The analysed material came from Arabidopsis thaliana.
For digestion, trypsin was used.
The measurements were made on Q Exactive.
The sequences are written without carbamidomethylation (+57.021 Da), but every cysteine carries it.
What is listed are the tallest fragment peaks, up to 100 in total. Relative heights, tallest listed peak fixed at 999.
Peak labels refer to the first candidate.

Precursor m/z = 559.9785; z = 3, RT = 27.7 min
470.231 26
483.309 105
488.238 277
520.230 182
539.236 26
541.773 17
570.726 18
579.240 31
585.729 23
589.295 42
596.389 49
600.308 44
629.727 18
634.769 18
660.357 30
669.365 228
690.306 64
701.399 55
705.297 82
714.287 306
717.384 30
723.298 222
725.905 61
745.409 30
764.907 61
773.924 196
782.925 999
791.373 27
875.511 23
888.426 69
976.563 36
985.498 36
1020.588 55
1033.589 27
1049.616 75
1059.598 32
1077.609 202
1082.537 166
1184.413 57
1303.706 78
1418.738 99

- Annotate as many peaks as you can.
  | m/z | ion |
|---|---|
| 488.238 | y4 |
| 791.373 | y7 |
| 888.426 | y8 |
| 985.498 | y9 |
| 1082.537 | y10 |
| 541.773 | y10^2+ |
| 669.365 | y12^2+ |
| 725.905 | y13^2+ |
| 782.925 | y15^2+ |
| 596.389 | b6 |
| 470.231 | y4-H2O |
| 660.357 | y12-H2O^2+ |
| 717.384 | y13-NH3^2+ |
| 745.409 | y14-H2O^2+ |
| 773.924 | y15-H2O^2+ |

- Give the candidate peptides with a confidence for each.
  {"LGGLVRPPPTTTPEDK": 0.99}